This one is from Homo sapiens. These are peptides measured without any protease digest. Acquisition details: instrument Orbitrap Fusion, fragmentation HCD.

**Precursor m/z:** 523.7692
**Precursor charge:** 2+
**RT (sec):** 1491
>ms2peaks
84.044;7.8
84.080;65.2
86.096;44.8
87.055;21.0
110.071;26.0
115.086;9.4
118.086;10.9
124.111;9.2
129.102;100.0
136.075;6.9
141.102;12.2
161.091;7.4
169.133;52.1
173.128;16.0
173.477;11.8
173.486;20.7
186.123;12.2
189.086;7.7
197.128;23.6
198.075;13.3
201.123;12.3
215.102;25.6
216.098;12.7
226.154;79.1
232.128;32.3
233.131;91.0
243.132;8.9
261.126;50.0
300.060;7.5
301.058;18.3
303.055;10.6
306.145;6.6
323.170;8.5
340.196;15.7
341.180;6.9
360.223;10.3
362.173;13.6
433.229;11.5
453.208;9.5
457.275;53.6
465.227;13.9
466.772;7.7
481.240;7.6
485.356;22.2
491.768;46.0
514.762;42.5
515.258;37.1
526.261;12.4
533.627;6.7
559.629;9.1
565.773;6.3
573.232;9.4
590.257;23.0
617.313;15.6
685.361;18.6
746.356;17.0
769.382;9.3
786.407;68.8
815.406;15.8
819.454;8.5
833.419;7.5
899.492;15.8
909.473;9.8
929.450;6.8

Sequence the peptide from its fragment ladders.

The precursor at m/z 523.7692, charge 2+, has a neutral mass of 1045.524 Da.

y series, C-terminal end first, starting from the mass of water plus a proton (19.018):
y1 118.086: +99.068 = V
y2 232.128: +114.042 = N
y3 360.223: +128.095 = K
y4 457.275: +97.052 = P
y6 685.361: +228.086 = maybe M + P, or N + N; order not shown
y7 786.407: +101.046 = T
y8 899.492: +113.085 = L/I
Subtracting the last y ion from MH+: 147.04 = M(+15.99)

From the N-terminus, the b series, with one proton (1.007) as its origin:
b2 261.126: +260.119 = maybe L/I + M(+15.99), or P + Y; order not shown
b3 362.173: +101.047 = T
b5 590.257: +228.084 = maybe M + P, or N + N; order not shown
b7 815.406: +225.149 = maybe K + P; order not shown
b8 929.450: +114.044 = N
From the end of the b ladder to the whole peptide (MH+, less water): 99.07 = V

Sequence with mass gaps: M[+15.9949]LT[gap 228.084]PKNV. Mass does not tell L from I, so L stands for either.

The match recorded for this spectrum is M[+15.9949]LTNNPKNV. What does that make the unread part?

NN weighs 228.086, for the gap of 228.084.
Peptide mass: 1045.523 Da (calculated).

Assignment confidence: 99%
Ions assigned: 118.086 (y1) | 232.128 (y2) | 360.223 (y3) | 457.275 (y4) | 685.361 (y6) | 786.407 (y7) | 899.492 (y8) | 261.126 (b2) | 362.173 (b3) | 590.257 (b5) | 815.406 (b7) | 929.450 (b8) | 465.227 (b8^2) | 215.102 (y2-17) | 769.382 (y7-17) | 197.128 (b2-64) | 526.261 (b5-64) | 573.232 (b5-17) | 233.131 (a2) | 491.768 (precursor-64^2) | 514.762 (precursor-18^2) | 515.258 (precursor-17^2) | 216.098 (internal TN) | 226.154 (internal PK) | 340.196 (internal NPK) | 84.080 (Imm-K-17) | 86.096 (Imm-L/I) | 87.055 (Imm-N)